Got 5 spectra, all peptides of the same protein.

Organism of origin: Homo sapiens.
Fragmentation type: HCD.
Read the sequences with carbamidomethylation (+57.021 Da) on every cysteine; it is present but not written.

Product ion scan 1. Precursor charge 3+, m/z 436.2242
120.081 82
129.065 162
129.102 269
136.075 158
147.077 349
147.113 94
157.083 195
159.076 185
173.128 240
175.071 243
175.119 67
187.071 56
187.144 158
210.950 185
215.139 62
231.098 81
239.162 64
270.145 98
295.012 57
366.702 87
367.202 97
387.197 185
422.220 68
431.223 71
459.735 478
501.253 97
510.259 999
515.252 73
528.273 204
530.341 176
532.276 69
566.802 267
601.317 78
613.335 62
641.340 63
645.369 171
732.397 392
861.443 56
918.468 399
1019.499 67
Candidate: SSLTGESDQVRK
Reliability: 99%
Peaks accounted for: 129.102 [y_1-H2O], 147.077 [a_2], 147.113 [y_1], 159.076 [int TG], 175.071 [b_2], 187.071 [int GE], 187.144 [int LT-CO], 215.139 [int LT], 270.145 [b_3-H2O], 366.702 [y_6++], 422.220 [y_7-H2O++], 431.223 [y_7++], 459.735 [y_8++], 501.253 [y_9-H2O++], 510.259 [y_9++], 530.341 [y_4], 566.802 [y_10++], 601.317 [y_11-H2O++], 645.369 [y_5], 732.397 [y_6], 861.443 [y_7], 918.468 [y_8]

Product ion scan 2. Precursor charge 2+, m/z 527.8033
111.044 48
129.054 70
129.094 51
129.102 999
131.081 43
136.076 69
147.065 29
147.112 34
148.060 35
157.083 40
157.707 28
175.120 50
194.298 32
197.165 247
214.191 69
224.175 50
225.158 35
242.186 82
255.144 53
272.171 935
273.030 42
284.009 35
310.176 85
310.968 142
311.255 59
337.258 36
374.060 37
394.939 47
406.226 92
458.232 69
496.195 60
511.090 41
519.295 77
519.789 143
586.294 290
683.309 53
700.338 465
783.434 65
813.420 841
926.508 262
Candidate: KILNGAGEPR
Reliability: 99%
Peaks accounted for: 175.120 [y_1], 214.191 [a_2], 224.175 [b_2-H2O], 225.158 [b_2-NH3], 242.186 [b_2], 255.144 [y_2-NH3], 272.171 [y_2], 337.258 [b_3-H2O], 458.232 [y_4], 519.295 [parent-NH3++], 586.294 [y_6], 683.309 [y_7-NH3], 700.338 [y_7], 783.434 [b_8], 813.420 [y_8], 926.508 [y_9]

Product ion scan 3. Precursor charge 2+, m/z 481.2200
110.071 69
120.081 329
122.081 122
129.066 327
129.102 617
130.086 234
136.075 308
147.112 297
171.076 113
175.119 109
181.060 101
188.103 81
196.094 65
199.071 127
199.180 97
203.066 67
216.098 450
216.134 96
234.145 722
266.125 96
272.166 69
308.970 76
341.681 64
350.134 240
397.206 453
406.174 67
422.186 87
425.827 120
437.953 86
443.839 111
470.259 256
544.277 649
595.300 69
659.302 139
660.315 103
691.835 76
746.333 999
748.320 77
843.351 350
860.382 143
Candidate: TNSDFYSK
Reliability: 90%
Peaks accounted for: 120.081 [Imm-F], 129.102 [y_1-H2O], 130.086 [y_1-NH3], 136.075 [Imm-Y], 147.112 [y_1], 188.103 [a_2], 199.071 [b_2-NH3], 203.066 [int SD], 216.098 [b_2], 216.134 [y_2-H2O], 234.145 [y_2], 350.134 [int SDF], 397.206 [y_3], 544.277 [y_4], 659.302 [y_5], 746.333 [y_6], 843.351 [y_7-NH3], 860.382 [y_7]

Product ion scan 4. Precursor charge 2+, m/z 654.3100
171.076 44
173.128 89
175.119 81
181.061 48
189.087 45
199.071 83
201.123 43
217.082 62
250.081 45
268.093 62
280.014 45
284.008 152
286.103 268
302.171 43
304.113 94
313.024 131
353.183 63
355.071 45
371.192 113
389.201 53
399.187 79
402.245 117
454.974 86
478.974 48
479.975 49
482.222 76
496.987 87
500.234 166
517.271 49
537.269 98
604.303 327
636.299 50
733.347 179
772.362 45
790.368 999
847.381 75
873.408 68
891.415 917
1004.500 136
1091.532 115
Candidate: ESSLTGESDQVR
Reliability: 99%
Peaks accounted for: 173.128 [int SL-CO], 175.119 [y_1], 189.087 [a_2], 199.071 [b_2-H2O], 201.123 [int SL], 217.082 [b_2], 286.103 [b_3-H2O], 302.171 [int SLT], 304.113 [b_3], 389.201 [int SSLT], 399.187 [b_4-H2O], 402.245 [y_3], 500.234 [b_5-H2O], 517.271 [y_4], 537.269 [y_10-H2O++], 604.303 [y_5], 733.347 [y_6], 772.362 [y_7-H2O], 790.368 [y_7], 873.408 [y_8-H2O], 891.415 [y_8], 1004.500 [y_9], 1091.532 [y_10]

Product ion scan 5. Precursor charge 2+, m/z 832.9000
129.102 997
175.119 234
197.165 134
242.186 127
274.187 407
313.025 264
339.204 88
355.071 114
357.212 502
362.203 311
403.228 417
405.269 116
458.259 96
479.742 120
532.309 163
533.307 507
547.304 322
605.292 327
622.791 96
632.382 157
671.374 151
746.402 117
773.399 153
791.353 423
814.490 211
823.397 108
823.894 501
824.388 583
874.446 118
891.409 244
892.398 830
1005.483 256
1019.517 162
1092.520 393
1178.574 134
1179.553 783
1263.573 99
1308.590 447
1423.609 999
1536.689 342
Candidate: KIDESSLTGESDQ[Deamidated]VR
Reliability: 99%
Peaks accounted for: 175.119 [y_1], 242.186 [b_2], 274.187 [y_2], 339.204 [b_3-H2O], 357.212 [b_3], 403.228 [y_3], 605.292 [y_5], 622.791 [b_12-H2O++], 773.399 [b_7], 791.353 [y_7], 823.894 [parent-H2O++], 824.388 [parent-NH3++], 874.446 [b_8], 892.398 [y_8], 1005.483 [y_9], 1092.520 [y_10], 1179.553 [y_11], 1308.590 [y_12], 1423.609 [y_13], 1536.689 [y_14]

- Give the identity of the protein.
  Plasma membrane calcium-transporting ATPase 2 (ATP2B2, Q01814).

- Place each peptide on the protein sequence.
  TNSDFYSK (5-12), KIDESSLTGESDQVR (235-249), ESSLTGESDQVR (238-249), SSLTGESDQVRK (239-250), KILNGAGEPR (637-646).

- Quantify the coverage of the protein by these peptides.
  Coverage = 34/1243 residues = 3%.